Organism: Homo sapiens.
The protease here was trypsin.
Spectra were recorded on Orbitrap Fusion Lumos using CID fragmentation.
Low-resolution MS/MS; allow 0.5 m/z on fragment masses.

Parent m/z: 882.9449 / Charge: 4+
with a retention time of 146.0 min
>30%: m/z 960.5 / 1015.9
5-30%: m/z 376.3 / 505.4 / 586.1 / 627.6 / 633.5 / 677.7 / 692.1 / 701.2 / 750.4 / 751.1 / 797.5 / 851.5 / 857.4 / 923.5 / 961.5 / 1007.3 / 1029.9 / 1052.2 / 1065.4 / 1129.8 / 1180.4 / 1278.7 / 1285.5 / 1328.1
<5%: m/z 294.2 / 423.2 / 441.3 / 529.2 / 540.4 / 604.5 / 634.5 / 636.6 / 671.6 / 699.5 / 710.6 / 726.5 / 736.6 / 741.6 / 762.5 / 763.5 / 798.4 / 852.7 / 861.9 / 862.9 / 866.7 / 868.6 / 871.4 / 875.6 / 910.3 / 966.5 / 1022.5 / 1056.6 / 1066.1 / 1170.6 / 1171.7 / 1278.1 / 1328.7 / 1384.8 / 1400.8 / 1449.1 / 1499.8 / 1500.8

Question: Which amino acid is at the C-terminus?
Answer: Residue: lysine (K).

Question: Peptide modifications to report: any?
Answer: Yes, it carries a TMT 6/10/11-plex tag on the N-terminus and a TMT 6/10/11-plex tag on K27.

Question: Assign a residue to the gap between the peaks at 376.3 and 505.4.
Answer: The step is 129.1; glutamate (E) has residue mass 129.0 and matches it.

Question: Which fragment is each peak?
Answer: 1015.9 y16^2, 960.5 b6, 692.1 b10-H2O^2, 857.4 y21^3, 961.5 b6 13C, 1065.4 y17^2, 677.7 y16^3, 750.4 b11^2, 1328.1 b22^2, 1007.3 y16-NH3^2 or y25-H2O^3, 797.5 b5, 376.3 y1, 633.5 y3, 1129.8 y18^2, 505.4 y2, 762.5 y4, 1499.8 b11, 1170.6 b8, 1500.8 b11 13C, 798.4 b5 13C, 1171.7 b8 13C, 1278.1 b21^2, 634.5 y3 13C, 1400.8 b10, 875.6 y5, 726.5 b4

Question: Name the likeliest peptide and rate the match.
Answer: (+229.16)-DFYAAYPLTEVPNGSNEDRGEVLEQEK(+229.16)
Assignment confidence: 0.99
Also possible: none found